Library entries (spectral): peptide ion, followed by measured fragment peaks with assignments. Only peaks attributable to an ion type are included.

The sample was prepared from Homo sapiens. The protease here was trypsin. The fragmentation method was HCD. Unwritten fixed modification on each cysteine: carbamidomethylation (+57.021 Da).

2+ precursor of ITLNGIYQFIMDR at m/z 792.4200
120.081 [43%] <imm F>
136.076 [26%] <imm Y>
143.118 [7%] <int GI-CO>
171.113 [6%] <int GI>
172.072 [6%] <int NG>
175.119 [47%] <y1>
187.144 [35%] <a2>
197.129 [28%] <b2-H2O>
200.140 [11%] <int LN-CO>
215.139 [38%] <b2>
228.134 [17%] <int LN>
285.157 [18%] <int LNG>
290.146 [8%] <y2>
292.130 [7%] <int YQ>
310.213 [11%] <b3-H2O>
329.183 [6%] <int TLN>
386.204 [6%] <int TLNG>
421.187 [19%] <y3>
481.281 [8%] <b5-H2O>
482.263 [9%] <b5-NH3>
534.273 [17%] <y4>
681.338 [23%] <y5>
809.397 [25%] <y6>
972.461 [100%] <y7>
1085.546 [13%] <y8>
1142.569 [37%] <y9>
1239.579 [10%] <y10-NH3>
1256.613 [43%] <y10>
1369.689 [17%] <y11>
1470.755 [7%] <y12>
Posterior probability: 90%

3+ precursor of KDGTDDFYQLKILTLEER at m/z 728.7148
120.082 [5%] <imm F>
136.077 [22%] <imm Y>
175.120 [16%] <y1>
226.120 [4%] <b2-H2O>
227.105 [9%] <b2-NH3>
242.189 [14%] <int LK>
244.131 [10%] <b2>
292.134 [8%] <int YQ>
304.164 [35%] <y2>
332.111 [4%] <int TDD>
433.205 [5%] <y3>
501.308 [14%] <y8++>
517.230 [7%] <b5>
546.291 [16%] <y4>
557.853 [5%] <y9++>
613.372 [4%] <y10-NH3++>
632.260 [8%] <b6>
647.341 [55%] <y5>
703.406 [10%] <y11++>
704.354 [12%] <b12-NH3++>
712.863 [21%] <b12++>
722.715 [21%] <precursor-H2O+++>
723.044 [38%] <precursor-NH3+++>
760.427 [94%] <y6>
769.406 [5%] <b13++>
776.954 [9%] <y12++>
777.449 [11%] <y12++ isotope>
779.323 [26%] <b7>
834.458 [12%] <y13++>
873.512 [100%] <y7>
971.016 [32%] <y16++>
1001.609 [40%] <y8>
1028.527 [44%] <y17++>
1052.432 [4%] <b9-H2O>
1053.435 [5%] <b9-NH3>
1070.450 [28%] <b9>
1114.694 [17%] <y9>
1166.517 [5%] <b10-NH3>
1167.517 [5%] <b10-NH3 isotope>
1183.538 [37%] <b10>
1311.641 [4%] <b11>
Posterior probability: 99%

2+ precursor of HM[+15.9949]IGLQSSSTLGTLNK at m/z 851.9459
110.072 [33%] <imm H>
129.103 [19%] <y1-H2O>
130.086 [6%] <y1-NH3>
147.113 [16%] <y1>
221.104 [26%] <b2-CH4SO>
244.130 [9%] <y2-NH3>
261.156 [31%] <y2>
285.102 [54%] <b2>
334.187 [12%] <b3-CH4SO>
374.242 [13%] <y3>
398.187 [10%] <b3>
475.289 [6%] <y4>
504.294 [8%] <b5-CH4SO>
532.311 [29%] <y5>
568.293 [12%] <b5>
645.396 [11%] <y6>
696.347 [13%] <b6>
746.445 [11%] <y7>
765.379 [7%] <b7-H2O>
819.947 [100%] <precursor-CH4SO++>
833.480 [12%] <y8>
842.938 [25%] <precursor-H2O++>
920.508 [19%] <y9>
1007.541 [22%] <y10>
1118.575 [7%] <y11-NH3>
1135.592 [17%] <y11>
1288.678 [4%] <y13-NH3>
1305.703 [28%] <y13>
1378.736 [4%] <b14-CH4SO>
1418.791 [45%] <y14>
Posterior probability: 99%

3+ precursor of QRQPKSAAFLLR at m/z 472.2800
120.082 [10%] <imm F>
131.082 [9%] <int SA-CO>
158.093 [4%] <y1-NH3>
159.077 [8%] <int SA>
175.120 [26%] <y1>
191.118 [4%] <int AF-CO>
207.117 [4%] <b3++>
212.105 [3%] <int SAA-H2O>
219.114 [4%] <int AF>
226.156 [18%] <int PK>
230.114 [4%] <int SAA>
267.157 [5%] <b2-H2O>
268.141 [23%] <b2-NH3>
271.178 [8%] <y2-NH3>
285.168 [18%] <b2>
288.204 [11%] <y2>
310.686 [25%] <b5-H2O++>
332.198 [4%] <int AFL>
354.203 [7%] <b6-H2O++>
354.695 [12%] <b6-NH3++>
363.208 [14%] <b6++>
384.265 [4%] <y3-NH3>
385.229 [7%] <a3>
389.721 [5%] <b7-H2O++>
390.217 [6%] <b7-NH3++>
396.200 [34%] <b3-NH3>
398.727 [6%] <b7++>
401.288 [25%] <y3>
413.227 [42%] <b3>
425.238 [5%] <b8-H2O++>
466.278 [19%] <precursor-H2O+++>
466.610 [28%] <precursor-NH3+++>
510.285 [10%] <b4>
548.358 [52%] <y4>
619.395 [70%] <y5>
621.355 [7%] <b5-NH3>
638.376 [27%] <b5>
690.433 [55%] <y6>
759.451 [10%] <y7-H2O>
777.464 [100%] <y7>
905.561 [5%] <y8>
Posterior probability: 90%